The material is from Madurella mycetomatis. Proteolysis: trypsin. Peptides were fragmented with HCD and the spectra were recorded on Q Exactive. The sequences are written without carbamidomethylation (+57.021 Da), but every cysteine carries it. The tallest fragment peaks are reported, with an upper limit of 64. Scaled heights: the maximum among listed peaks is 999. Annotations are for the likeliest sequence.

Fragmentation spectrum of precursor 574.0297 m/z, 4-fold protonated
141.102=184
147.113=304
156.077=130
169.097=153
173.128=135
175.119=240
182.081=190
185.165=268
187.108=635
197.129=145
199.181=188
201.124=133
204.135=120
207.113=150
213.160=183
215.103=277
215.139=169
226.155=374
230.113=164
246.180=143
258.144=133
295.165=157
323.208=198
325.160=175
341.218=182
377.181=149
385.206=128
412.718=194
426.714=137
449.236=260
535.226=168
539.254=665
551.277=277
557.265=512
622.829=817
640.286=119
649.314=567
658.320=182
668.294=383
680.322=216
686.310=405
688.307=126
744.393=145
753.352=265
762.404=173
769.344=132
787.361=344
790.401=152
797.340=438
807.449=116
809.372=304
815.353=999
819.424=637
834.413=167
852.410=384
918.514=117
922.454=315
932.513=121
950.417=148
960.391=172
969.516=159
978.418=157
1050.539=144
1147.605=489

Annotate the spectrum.
141.102	int. AP-CO
147.113	y1
169.097	int. AP
187.108	int. VD-CO
215.103	int. VD
226.155	int. PK
258.144	y2-H2O
323.208	int. PPK
325.160	b3-H2O
539.254	b5-H2O
551.277	y4
557.265	b5
622.829	y10++
668.294	b6-H2O
680.322	y5
686.310	b6
744.393	int. PKIEEF
787.361	a7
797.340	b7-H2O
809.372	y6
815.353	b7
922.454	y7
950.417	a8
960.391	b8-H2O
978.418	b8
1050.539	y8
1147.605	y9

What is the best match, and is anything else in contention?
EGRVDEEYAPPKIEEFQEK - 0.99

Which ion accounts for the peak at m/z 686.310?
m/z: 686.310 | Ion: b6 | Description: the first 6 residues (EGRVDE), charge 1+

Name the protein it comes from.
Eukaryotic translation initiation factor 3 subunit B (PRT1, A0A175VUQ0), residues 135 to 153.